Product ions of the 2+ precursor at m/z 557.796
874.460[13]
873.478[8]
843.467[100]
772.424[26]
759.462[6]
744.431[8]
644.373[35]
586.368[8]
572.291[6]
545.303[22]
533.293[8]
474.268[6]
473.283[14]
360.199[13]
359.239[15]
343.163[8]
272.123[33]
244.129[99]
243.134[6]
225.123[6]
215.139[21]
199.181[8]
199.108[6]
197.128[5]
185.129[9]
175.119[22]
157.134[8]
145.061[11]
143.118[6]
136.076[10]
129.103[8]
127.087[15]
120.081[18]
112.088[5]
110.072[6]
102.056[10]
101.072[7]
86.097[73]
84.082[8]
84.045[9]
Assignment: D(cam)VAQVADIAR (possible, 45%) / (cam)-DVAQVADIAR (unlikely, 25%)
The peaks do not settle the modification site.
Measured neutral mass: 1113.577 Da
What each peak is, assuming the first: 84.045 is imm Q-NH3, 86.097 is imm L/I, 101.072 is imm Q, 112.088 is imm R-NH3, 145.061 is a1, 157.134 is internal IA-CO, 175.119 is y1, 185.129 is internal IA, 244.129 is a2, 272.123 is b2, 343.163 is b3, 359.239 is y3, 474.268 is y4, 545.303 is y5, 644.373 is y6, 772.424 is y7, 843.467 is y8

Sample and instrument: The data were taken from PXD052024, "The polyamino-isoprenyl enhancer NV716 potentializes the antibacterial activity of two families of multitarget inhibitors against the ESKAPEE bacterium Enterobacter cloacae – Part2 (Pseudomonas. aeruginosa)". The sample originates from Pseudomonas aeruginosa BWHPSA046. Recorded for this sample: strain: PAO1; material: total cell lysate; extract: streptavidin enrichment of desthiobiotin-clicked proteins. The proteins underwent trypsin digestion. Acquisition was done on Q Exactive Plus. The software merged each recognised isotope cluster into one peak at charge 1.